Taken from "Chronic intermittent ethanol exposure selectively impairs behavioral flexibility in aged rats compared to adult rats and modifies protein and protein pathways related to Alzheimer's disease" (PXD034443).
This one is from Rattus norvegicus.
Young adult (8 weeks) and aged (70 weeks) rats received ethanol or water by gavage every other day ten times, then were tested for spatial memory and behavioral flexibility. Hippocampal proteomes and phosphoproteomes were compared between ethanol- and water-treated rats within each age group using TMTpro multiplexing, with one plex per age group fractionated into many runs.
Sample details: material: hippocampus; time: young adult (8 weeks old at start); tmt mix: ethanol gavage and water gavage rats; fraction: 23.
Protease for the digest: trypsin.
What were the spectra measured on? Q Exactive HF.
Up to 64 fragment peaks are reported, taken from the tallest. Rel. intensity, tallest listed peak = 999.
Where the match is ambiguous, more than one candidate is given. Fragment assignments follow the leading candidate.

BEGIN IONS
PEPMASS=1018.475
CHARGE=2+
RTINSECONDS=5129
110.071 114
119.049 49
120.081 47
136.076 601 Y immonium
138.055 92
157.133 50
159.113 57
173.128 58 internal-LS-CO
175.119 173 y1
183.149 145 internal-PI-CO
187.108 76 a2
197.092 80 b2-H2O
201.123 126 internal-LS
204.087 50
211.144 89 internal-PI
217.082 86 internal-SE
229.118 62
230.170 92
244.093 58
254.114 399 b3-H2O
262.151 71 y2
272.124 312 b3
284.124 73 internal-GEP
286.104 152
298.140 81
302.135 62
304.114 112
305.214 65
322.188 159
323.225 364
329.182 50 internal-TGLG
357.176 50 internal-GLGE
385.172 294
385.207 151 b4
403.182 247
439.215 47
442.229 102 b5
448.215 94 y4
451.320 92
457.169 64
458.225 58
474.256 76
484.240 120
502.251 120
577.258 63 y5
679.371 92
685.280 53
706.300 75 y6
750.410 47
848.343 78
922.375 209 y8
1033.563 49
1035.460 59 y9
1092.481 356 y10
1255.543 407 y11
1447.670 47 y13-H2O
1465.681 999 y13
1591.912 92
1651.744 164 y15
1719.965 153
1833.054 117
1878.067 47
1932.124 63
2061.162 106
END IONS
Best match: (ac)-ATGLGEPIYGLSEEEGESR
Assignment confidence: secure
PTMs: acetylation on the N-terminus
Elemental formula: C86H134N22O35
Monoisotopic mass: 2034.9382 Da
Matched intensity: 58%
Bonds covered: 13 of 18
Protein match: HECT-type E3 ubiquitin transferase (Nedd4l, F1LRN8)
Position in protein: 2-20
Order taken from the database: A1-G3, P7-I8, S12-E13, G16-E17